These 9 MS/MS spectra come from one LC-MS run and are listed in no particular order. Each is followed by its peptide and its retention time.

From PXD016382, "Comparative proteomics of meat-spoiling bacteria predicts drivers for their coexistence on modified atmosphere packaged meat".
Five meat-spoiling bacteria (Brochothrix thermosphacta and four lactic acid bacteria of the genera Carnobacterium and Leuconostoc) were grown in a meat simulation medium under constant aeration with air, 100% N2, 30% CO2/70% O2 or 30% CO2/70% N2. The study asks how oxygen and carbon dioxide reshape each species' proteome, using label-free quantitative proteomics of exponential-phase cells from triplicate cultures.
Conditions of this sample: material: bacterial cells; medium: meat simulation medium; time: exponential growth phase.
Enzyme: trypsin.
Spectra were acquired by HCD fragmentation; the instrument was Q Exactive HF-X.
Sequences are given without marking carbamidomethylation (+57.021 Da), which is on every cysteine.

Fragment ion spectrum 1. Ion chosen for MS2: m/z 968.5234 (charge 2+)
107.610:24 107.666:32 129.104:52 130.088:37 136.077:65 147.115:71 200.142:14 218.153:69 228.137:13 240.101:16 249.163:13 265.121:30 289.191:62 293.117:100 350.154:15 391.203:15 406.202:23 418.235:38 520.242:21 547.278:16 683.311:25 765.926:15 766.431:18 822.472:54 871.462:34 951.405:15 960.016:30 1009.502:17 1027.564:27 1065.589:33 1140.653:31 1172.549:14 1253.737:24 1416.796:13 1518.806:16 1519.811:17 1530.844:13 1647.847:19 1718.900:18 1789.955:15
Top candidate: YEINYIIRPNIEEAAK
Confidence: 0.99
Annotated peaks:
293.117	b2
147.115	y1
218.153	y2
136.077	Imm-Y
289.191	y3
822.472	y14(2+)
129.104	y1-18
418.235	y4
130.088	y1-17
871.462	y8
1065.589	b8
1140.653	y10
265.121	a2
960.016	precursor-17(2+)
1027.564	y9
683.311	b5
1253.737	y11
406.202	b3
520.242	b4
1647.847	b13
766.431	y13(2+) 13C
1718.900	b14
1519.811	b12 13C
547.278	y5
1518.806	b12
765.926	y13(2+)
391.203	int(INY)
200.142	y2-18
1530.844	y13
1416.796	y12
228.137	int(IN)
tR = 50.2 min

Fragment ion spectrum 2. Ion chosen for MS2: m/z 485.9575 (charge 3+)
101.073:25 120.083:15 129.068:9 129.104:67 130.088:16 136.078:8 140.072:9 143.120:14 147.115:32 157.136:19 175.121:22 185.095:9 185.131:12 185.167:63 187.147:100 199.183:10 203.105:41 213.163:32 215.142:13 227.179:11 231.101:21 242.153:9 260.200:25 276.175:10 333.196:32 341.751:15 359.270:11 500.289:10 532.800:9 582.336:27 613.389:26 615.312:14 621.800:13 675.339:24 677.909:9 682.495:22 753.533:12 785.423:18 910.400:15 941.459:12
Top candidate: TETNEKAPLIVLK
Confidence: 0.99
Annotated peaks:
129.104	y1-18
203.105	a2
147.115	y1
613.389	y11(2+)
260.200	y2
682.495	y6
231.101	b2
130.088	y1-17
341.751	y6(2+)
753.533	y7
359.270	y3
677.909	y12(2+)
tR = 42.9 min

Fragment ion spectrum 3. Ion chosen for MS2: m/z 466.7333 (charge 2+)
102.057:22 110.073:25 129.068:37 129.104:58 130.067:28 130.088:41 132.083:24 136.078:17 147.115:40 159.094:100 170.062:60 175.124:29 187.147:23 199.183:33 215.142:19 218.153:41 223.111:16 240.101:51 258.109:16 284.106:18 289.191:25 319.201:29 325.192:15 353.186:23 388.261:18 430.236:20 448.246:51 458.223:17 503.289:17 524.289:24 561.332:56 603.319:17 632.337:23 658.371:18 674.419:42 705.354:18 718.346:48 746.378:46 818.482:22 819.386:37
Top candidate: WNEDVAAK
Confidence: 0.99
Annotated peaks:
159.094	Imm-W
129.104	y1-18
746.378	y7
130.088	y1-17
218.153	y2
147.115	y1
289.191	y3
632.337	y6
102.057	Imm-E
388.261	y4
284.106	b2-17
458.223	precursor-17(2+)
503.289	y5
tR = 31.3 min

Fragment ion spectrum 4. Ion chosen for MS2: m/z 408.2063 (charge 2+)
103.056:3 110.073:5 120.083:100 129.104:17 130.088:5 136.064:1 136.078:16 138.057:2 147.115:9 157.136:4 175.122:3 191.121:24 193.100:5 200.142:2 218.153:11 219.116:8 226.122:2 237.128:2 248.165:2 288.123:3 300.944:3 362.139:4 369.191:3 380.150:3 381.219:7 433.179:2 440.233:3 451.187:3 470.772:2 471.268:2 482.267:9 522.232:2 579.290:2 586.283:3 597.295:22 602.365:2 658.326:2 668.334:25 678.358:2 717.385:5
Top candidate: FADTYAK
Confidence: 0.99
Annotated peaks:
120.083	Imm-F
668.334	y6
191.121	a2
597.295	y5
129.104	y1-18
136.078	Imm-Y
218.153	y2
147.115	y1
482.267	y4
219.116	b2
381.219	y3
130.088	y1-17
362.139	int(DTY-18)
380.150	int(DTY)
288.123	int(ADT)
451.187	int(ADTY)
579.290	y5-18
200.142	y2-18
tR = 29.5 min

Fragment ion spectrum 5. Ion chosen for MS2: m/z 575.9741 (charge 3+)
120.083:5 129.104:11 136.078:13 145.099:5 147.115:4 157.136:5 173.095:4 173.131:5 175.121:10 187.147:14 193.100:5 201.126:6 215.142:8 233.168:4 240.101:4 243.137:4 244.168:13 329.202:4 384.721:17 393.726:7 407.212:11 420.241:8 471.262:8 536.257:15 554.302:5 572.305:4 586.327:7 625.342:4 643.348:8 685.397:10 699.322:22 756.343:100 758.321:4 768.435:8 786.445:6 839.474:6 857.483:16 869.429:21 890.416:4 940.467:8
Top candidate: TLKDAGVTAIGYETMR
Confidence: 0.99
Annotated peaks:
756.343	y6
699.322	y5
869.429	y7
384.721	b8-18(2+)
857.483	b9
536.257	y4
187.147	a2
136.078	Imm-Y
407.212	y3
685.397	b7
175.121	y1
768.435	b8-18
215.142	b2
420.241	b9-18(2+)
940.467	y8
393.726	b8(2+)
586.327	b6
839.474	b9-18
786.445	b8
201.126	int(VT)
173.131	int(VT-28)
145.099	int(TA-28)
173.095	int(TA)
tR = 44.0 min

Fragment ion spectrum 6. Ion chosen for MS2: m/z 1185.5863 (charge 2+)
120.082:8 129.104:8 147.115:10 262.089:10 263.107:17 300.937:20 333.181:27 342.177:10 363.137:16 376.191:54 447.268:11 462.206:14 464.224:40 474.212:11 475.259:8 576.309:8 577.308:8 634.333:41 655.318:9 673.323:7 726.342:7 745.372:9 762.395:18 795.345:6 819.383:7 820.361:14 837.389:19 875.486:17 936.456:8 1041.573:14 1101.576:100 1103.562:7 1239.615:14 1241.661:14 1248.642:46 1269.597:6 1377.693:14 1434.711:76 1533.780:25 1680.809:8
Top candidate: FDLVTNM(ox)VGEFPELQGIMGEK
Confidence: 0.99
Annotated peaks:
1101.576	y10
1434.711	y13
376.191	b3
1248.642	y11
634.333	y6
464.224	y4
333.181	y3
1533.780	y14
837.389	b7
762.395	y7
263.107	b2
875.486	y8
363.137	int(TNM(ox))
1377.693	y12
820.361	b7-17
462.206	int(VTNM(ox))
447.268	a4
262.089	int(NM(ox))
147.115	y1
745.372	y7-17
475.259	b4
577.308	y5
1680.809	y15
576.309	b5
129.104	y1-18
936.456	b8
120.082	Imm-F
673.323	b6-17
819.383	b7-18
1269.597	b11
tR = 62.6 min

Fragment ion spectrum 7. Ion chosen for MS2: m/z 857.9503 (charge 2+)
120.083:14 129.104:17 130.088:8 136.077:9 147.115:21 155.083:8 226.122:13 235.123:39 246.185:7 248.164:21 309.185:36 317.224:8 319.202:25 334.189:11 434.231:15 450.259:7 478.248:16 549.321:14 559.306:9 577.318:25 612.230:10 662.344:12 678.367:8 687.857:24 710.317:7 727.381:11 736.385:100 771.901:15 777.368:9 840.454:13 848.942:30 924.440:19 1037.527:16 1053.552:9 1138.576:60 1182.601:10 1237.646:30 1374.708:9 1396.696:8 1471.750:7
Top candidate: ATAPHVTLFDEVDATK
Confidence: 0.99
Annotated peaks:
736.385	y13(2+)
1138.576	y10
235.123	int(PH)
1237.646	y11
848.942	precursor-18(2+)
577.318	b6
319.202	y3
687.857	y12(2+)
248.164	y2
147.115	y1
924.440	y8
129.104	y1-18
478.248	b5
1037.527	y9
771.901	y14(2+)
434.231	y4
549.321	a6
120.083	Imm-F
226.122	b3-18
662.344	y6
334.189	int(PHV)
727.381	y13-18(2+)
1182.601	b11
1053.552	b10
1374.708	y12
777.368	y7
559.306	b6-18
155.083	b2-18
678.367	b7
130.088	y1-17
1396.696	b13
1471.750	y13
tR = 48.2 min

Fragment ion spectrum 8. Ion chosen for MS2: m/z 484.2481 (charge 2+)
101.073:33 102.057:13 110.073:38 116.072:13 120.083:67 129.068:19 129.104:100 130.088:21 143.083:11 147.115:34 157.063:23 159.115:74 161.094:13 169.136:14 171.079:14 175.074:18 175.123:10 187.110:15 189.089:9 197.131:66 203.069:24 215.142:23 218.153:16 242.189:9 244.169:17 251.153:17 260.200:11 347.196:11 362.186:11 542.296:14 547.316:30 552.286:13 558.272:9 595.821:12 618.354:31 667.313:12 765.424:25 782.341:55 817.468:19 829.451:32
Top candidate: SDFATVEAK
Confidence: 0.99
Annotated peaks:
129.104	y1-18
120.083	Imm-F
147.115	y1
618.354	y6
547.316	y5
765.424	y7
203.069	b2
130.088	y1-17
175.074	a2
218.153	y2
102.057	Imm-E
347.196	y3
tR = 33.3 min

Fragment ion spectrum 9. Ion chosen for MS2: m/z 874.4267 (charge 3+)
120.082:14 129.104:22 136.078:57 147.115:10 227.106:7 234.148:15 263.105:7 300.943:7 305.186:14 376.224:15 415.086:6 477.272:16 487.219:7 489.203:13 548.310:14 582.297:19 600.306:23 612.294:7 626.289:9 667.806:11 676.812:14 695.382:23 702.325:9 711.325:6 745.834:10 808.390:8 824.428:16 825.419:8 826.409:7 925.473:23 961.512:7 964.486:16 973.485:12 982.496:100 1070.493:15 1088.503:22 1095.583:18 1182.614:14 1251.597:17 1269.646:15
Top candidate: EDGGKLPEFDYTSSLGTEFATAASK
Confidence: 0.99
Annotated peaks:
982.496	y10
136.078	Imm-Y
925.473	y9
600.306	b6
695.382	y7
129.104	y1-18
1088.503	b10
582.297	b6-18
1095.583	y11
964.486	y10-18
477.272	y5
824.428	y8
1269.646	y13
234.148	y2
1070.493	b10-18
376.224	y4
120.082	Imm-F
548.310	y6
676.812	b12(2+)
305.186	y3
1182.614	y12
489.203	int(PEFD)
667.806	b12-18(2+)
147.115	y1
626.289	b11(2+)
808.390	b8-18
227.106	int(PE)
487.219	b5
826.409	b8
263.105	int(FD)
711.325	b13-18(2+)
tR = 54.9 min